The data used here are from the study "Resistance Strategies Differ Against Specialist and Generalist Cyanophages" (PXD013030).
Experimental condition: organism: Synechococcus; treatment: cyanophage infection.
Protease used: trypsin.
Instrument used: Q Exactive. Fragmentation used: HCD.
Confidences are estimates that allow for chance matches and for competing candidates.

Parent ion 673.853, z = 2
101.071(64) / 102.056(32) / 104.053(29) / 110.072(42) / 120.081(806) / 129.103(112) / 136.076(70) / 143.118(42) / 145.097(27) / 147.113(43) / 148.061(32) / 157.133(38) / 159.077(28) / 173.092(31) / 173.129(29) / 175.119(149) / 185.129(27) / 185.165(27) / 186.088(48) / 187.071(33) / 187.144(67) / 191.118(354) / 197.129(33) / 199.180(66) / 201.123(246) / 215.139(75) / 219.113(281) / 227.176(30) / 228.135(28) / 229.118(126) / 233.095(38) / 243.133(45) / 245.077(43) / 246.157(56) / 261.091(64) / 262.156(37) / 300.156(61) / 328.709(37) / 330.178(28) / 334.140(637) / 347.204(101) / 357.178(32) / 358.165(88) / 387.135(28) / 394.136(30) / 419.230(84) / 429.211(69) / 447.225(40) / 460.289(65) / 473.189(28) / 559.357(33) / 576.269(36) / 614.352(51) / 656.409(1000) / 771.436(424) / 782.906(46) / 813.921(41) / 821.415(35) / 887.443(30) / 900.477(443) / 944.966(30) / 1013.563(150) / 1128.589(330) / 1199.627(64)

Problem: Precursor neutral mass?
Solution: That works out to 1345.691 Da: (m/z − 1.00728) × 2.

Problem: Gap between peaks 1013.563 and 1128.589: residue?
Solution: The spacing comes out at 115.026. That corresponds to aspartate (D), residue mass 115.027.

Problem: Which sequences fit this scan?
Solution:
1) FADLEDPVLTAR (confidence 99%)

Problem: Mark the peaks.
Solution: 102.06 immonium E | 120.08 immonium F | 145.10 int(TA-CO) | 159.08 int(AD-CO) | 173.09 int(TA) | 175.12 y1 | 187.07 int(AD) | 187.14 int(LT-CO) | 191.12 a2 | 197.13 int(PV) | 201.12 int(DL-CO) | 215.14 int(LT) | 219.11 b2 | 229.12 int(DL) | 243.13 int(LE) | 245.08 int(ED) | 246.16 y2 | 300.16 int(ADL) | 328.71 y6^2 | 330.18 y3-NH3 | 334.14 b3 | 347.20 y3 | 419.23 a4 | 429.21 b4-H2O | 447.23 b4 | 460.29 y4 | 473.19 int(DLED) | 559.36 y5 | 576.27 b5 | 656.41 y6 | 771.44 y7 | 900.48 y8 | 1013.56 y9 | 1128.59 y10 | 1199.63 y11

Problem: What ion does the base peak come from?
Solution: Ion: y6. m/z: 656.409. Corresponds to the last 6 residues (PVLTAR), charge 1+.

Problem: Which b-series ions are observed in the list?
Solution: b2, b3, b4 and b5.

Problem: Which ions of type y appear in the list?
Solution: y1, y2, y3, y4, y5, y6, y7, y8, y9, y10 and y11.